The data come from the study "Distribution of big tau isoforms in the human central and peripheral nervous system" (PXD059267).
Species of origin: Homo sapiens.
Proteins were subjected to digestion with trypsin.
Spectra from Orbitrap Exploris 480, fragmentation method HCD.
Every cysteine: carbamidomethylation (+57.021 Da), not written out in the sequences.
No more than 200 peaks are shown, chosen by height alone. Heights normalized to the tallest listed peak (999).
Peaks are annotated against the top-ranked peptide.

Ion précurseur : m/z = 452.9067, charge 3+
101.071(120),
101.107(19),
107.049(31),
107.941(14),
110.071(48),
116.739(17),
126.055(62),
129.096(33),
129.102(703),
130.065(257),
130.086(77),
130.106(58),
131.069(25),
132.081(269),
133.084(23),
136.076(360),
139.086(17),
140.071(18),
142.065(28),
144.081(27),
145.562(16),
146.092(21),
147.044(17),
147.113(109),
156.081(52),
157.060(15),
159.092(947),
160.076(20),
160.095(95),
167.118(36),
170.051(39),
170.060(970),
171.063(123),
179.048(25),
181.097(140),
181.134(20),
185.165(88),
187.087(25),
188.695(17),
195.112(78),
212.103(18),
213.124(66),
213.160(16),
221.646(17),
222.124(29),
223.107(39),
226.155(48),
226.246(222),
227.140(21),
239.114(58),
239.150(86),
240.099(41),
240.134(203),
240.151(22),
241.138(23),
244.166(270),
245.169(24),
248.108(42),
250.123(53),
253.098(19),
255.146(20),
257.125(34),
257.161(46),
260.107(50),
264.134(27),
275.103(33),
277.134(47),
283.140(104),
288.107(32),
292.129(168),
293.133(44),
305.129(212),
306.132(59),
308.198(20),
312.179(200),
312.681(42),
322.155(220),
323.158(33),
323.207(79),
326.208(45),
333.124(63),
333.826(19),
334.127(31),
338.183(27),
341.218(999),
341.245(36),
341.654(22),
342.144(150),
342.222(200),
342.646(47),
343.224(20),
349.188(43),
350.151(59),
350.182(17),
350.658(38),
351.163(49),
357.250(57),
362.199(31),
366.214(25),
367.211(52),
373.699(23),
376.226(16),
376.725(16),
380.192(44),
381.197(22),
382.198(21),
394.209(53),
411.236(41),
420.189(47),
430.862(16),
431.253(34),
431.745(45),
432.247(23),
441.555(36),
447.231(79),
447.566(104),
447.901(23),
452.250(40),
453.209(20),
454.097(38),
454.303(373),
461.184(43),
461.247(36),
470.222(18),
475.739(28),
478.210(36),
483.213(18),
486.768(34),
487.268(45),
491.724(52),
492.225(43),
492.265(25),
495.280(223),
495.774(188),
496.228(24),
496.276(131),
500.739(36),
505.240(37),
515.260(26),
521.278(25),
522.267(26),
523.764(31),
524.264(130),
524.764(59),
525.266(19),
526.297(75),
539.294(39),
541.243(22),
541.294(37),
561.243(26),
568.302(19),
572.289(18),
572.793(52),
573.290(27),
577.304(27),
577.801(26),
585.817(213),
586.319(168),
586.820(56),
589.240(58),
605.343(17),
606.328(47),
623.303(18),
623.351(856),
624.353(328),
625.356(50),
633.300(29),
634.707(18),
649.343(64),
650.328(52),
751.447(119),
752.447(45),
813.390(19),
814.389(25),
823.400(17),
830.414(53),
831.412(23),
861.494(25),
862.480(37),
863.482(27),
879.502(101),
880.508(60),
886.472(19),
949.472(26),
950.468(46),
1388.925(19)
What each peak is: {"147.113": "y1 +K", "244.166": "y2 +P", "341.218": "y3 +P", "526.297": "y5 +GQ", "623.351": "y6 +P", "312.179": "y6^2+", "751.447": "y7 +K", "376.226": "y7^2+", "879.502": "y8 +Q", "585.817": "y10^2+ +YQ", "350.151": "b2 +WY", "478.210": "b3 +Q", "129.102": "y1-18", "130.086": "y1-17", "226.155": "y2-18", "227.140": "y2-17", "323.207": "y3-18", "606.328": "y6-17", "862.480": "y8-17", "431.745": "y8-17^2+", "495.774": "y9-17^2+", "577.304": "y10-17^2+", "461.184": "b3-17", "589.240": "b4-17", "814.389": "b6-17", "322.155": "a2", "447.231": "p-17^3+", "167.118": "int. PP-28", "195.112": "int. PP", "257.125": "int. QQ", "257.161": "int. QK", "264.134": "int. YQ-28", "283.140": "int. PGQ", "292.129": "int. YQ", "380.192": "int. PGQP", "411.236": "int. QKPG", "420.189": "int. YQQ", "101.071": "immonium Q", "101.107": "immonium K", "136.076": "immonium Y", "159.092": "immonium W", "130.106": "y1-18 iso1", "160.095": "immonium W iso1", "245.169": "y2 iso1", "293.133": "int. YQ iso1", "312.681": "y6^2+ iso1", "323.158": "a2 iso1", "381.197": "int. PGQP iso1", "432.247": "y8-17^2+ iso1", "447.566": "p-17^3+ iso1", "447.901": "p-17^3+ iso2", "496.276": "y9-17^2+ iso1", "577.801": "y10-17^2+ iso1", "586.319": "y10^2+ iso1", "586.820": "y10^2+ iso2", "624.353": "y6 iso1", "625.356": "y6 iso2", "752.447": "y7 iso1", "863.482": "y8-17 iso1", "880.508": "y8 iso1"}
Top hit: WYQQKPGQPPK
Confidence: high, 99%
Mods: none
Molecular formula: C64H93N17O16
Calculated mass: 1355.6986 Da
Bond coverage: 9 of 10
Protein's organism: Homo sapiens
Precursor neutral mass: 1355.698 Da
Termini: one end was not made by the enzyme